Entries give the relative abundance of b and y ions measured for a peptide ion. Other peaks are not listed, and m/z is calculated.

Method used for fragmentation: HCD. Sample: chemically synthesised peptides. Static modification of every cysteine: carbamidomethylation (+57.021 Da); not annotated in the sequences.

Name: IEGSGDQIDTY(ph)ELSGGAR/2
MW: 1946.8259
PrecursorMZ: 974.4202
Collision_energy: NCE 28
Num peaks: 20
175.119 40 y_1
243.134 130 b_2
300.155 90 b_3
303.178 50 y_3
360.199 170 y_4
387.187 50 b_4
447.231 210 y_5
559.236 30 b_6
560.315 110 y_6
687.294 120 b_7
689.358 120 y_7
800.378 40 b_8
853.357 230 y_16++
917.878 100 y_17++
932.387 100 y_8
1033.435 290 y_9
1148.462 999 y_10
1261.546 360 y_11
1389.605 30 y_12
1561.653 50 y_14

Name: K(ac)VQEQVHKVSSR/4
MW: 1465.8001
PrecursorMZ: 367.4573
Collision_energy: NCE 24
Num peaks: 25
175.119 30 y_1
224.629 10 y_4++
238.473 50 y_6+++
262.151 80 y_2
270.181 310 b_2
271.496 30 y_7+++
288.677 110 y_5++
314.182 30 y_8+++
328.174 10 b_5++
349.183 390 y_3
357.206 999 y_6++
373.549 10 b_9+++
398.240 260 b_3
399.883 150 y_10+++
406.741 559 y_7++
432.905 190 y_11+++
446.238 10 b_7++
448.251 340 y_4
470.770 120 y_8++
527.282 180 b_4
535.291 260 y_9++
576.346 300 y_5
599.320 120 y_10++
655.341 80 b_5
713.405 60 y_6

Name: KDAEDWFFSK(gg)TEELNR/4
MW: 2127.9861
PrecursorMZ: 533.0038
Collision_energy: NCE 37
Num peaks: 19
175.119 210 y_1
244.129 70 b_2
289.162 200 y_2
315.166 80 b_3
373.161 20 b_6++
402.246 310 y_3
444.209 150 b_4
462.233 30 y_10+++
502.262 110 y_7++
531.289 420 y_4
545.778 110 y_8++
559.236 390 b_5
619.312 70 y_9++
660.331 410 y_5
745.315 400 b_6
761.379 999 y_6
892.384 110 b_7
1003.517 150 y_7
1090.549 190 y_8

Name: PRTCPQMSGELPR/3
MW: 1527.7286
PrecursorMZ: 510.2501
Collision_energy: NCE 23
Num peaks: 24
175.119 10 y_1
254.161 30 b_2
258.123 20 b_4++
272.172 90 y_2
286.164 10 y_5++
306.650 50 b_5++
329.680 110 y_6++
370.679 999 b_6++
385.256 110 y_3
395.200 90 y_7++
436.199 460 b_7++
479.715 290 b_8++
507.755 130 y_9++
514.298 90 y_4
515.240 210 b_4
571.320 529 y_5
572.747 70 b_10++
629.289 50 b_11++
658.352 999 y_6
716.345 10 y_12++
740.351 340 b_6
789.392 450 y_7
871.391 90 b_7
917.451 20 y_8

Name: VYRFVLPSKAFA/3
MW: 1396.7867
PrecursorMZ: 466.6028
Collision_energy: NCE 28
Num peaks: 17
237.123 20 y_2
283.658 20 b_4++
310.674 619 y_6++
333.192 90 b_5++
367.216 60 y_7++
389.734 20 b_6++
419.240 50 b_3
436.255 70 y_4
523.287 130 y_5
566.309 190 b_4
568.335 30 y_10++
581.343 10 b_10++
620.340 999 y_6
649.866 60 y_11++
665.377 879 b_5
733.424 60 y_7
778.461 270 b_6

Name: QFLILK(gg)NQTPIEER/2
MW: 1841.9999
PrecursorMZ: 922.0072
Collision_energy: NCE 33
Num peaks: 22
175.119 180 y_1
276.134 549 b_2
304.162 290 y_2
389.218 799 b_3
433.204 140 y_3
502.302 150 b_4
546.288 40 y_4
614.818 60 y_9++
615.386 20 b_5
643.341 839 y_5
671.360 50 y_10++
727.902 20 y_11++
744.389 350 y_6
784.444 20 y_12++
857.524 30 b_6
872.447 300 y_7
971.567 10 b_7
986.490 999 y_8
1228.628 789 y_9
1341.712 849 y_10
1454.796 400 y_11
1567.880 180 y_12

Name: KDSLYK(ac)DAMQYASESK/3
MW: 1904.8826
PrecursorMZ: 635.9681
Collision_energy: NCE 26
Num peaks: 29
147.113 80 y_1
234.145 180 y_2
244.129 50 b_2
261.132 10 y_5++
342.664 50 y_6++
363.187 40 y_3
389.211 110 b_6++
406.693 50 y_7++
444.245 100 b_4
446.724 270 b_7++
450.219 260 y_4
472.213 80 y_8++
482.243 250 b_8++
521.257 549 y_5
547.763 30 b_9++
607.309 210 b_5
611.792 90 b_10++
684.320 999 y_6
693.324 90 b_11++
731.830 30 y_12++
777.414 110 b_6
812.378 699 y_7
892.441 380 b_7
943.419 380 y_8
963.478 679 b_8
1014.456 70 y_9
1094.519 250 b_9
1129.483 150 y_10
1222.577 130 b_10

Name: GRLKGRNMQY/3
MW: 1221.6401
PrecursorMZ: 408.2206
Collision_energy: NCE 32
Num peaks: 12
104.051 150 immonium M
182.081 699 y_1
214.130 260 b_2
256.669 20 b_5++
310.140 20 y_2
327.214 80 b_3
334.719 210 b_6++
391.741 999 b_7++
455.309 50 b_4
457.261 759 b_8++
521.290 699 b_9++
768.346 20 y_6

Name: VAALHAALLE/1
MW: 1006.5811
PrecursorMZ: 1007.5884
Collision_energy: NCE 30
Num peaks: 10
171.113 20 b_2
242.150 120 b_3
355.234 60 b_4
492.293 539 b_5
563.330 799 b_6
634.367 999 b_7
653.362 200 y_6
747.451 769 b_8
766.446 70 y_7
860.535 310 b_9

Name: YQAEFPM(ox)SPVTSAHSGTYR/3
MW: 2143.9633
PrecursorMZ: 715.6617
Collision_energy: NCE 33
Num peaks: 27
175.119 50 y_1
292.129 789 b_2
338.182 20 y_2
360.675 40 y_6++
363.166 250 b_3
439.709 20 y_8++
490.233 60 y_9++
492.209 100 b_4
496.251 100 y_4
539.767 20 y_10++
583.283 210 y_5
588.294 240 y_11++
631.810 170 y_12++
639.277 40 b_5
705.328 110 y_13++
720.342 210 y_6
753.854 999 y_14++
791.379 140 y_7
827.388 240 y_15++
878.411 230 y_8
927.428 70 y_17++
979.459 340 y_9
1078.528 80 y_10
1175.580 559 y_11
1262.612 340 y_12
1409.648 30 y_13
1506.701 40 y_14

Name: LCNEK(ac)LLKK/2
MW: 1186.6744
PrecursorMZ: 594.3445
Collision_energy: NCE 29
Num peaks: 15
147.113 230 y_1
274.122 380 b_2
275.208 220 y_2
388.165 60 b_3
388.292 110 y_3
457.787 80 y_7++
501.376 100 y_4
517.208 40 b_4
537.802 999 y_8++
671.481 150 y_5
687.313 90 b_5
913.481 70 b_7
914.567 909 y_7
1041.576 10 b_8
1074.598 220 y_8

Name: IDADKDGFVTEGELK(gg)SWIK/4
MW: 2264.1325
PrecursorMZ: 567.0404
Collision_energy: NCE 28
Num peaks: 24
147.113 470 y_1
229.118 490 b_2
260.197 170 y_2
388.227 70 y_5++
444.769 280 y_6++
446.276 110 y_3
533.308 559 y_4
537.801 240 y_8++
602.322 110 y_9++
624.791 40 b_12++
652.846 470 y_10++
656.002 60 y_16+++
679.681 619 y_17+++
702.380 210 y_11++
718.023 999 y_18+++
775.446 509 y_5
862.394 290 b_8
888.530 310 y_6
961.463 90 b_9
1003.479 70 b_17++
1017.573 130 y_7
1074.594 340 y_8
1203.637 180 y_9
1304.684 80 y_10

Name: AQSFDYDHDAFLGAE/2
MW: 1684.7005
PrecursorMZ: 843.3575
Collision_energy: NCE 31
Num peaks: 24
148.060 999 y_1
200.103 649 b_2
219.098 430 y_2
276.119 250 y_3
287.135 170 b_3
389.203 230 y_4
540.207 40 b_9++
549.230 30 b_5
575.725 50 b_10++
626.759 50 y_11++
649.260 40 b_11++
734.312 40 b_13++
859.394 70 y_8
964.380 60 b_8
974.421 30 y_9
1079.406 210 b_9
1137.485 30 y_10
1150.444 410 b_10
1252.512 130 y_11
1297.512 519 b_11
1399.580 60 y_12
1410.596 210 b_12
1467.618 120 b_13
1486.612 210 y_13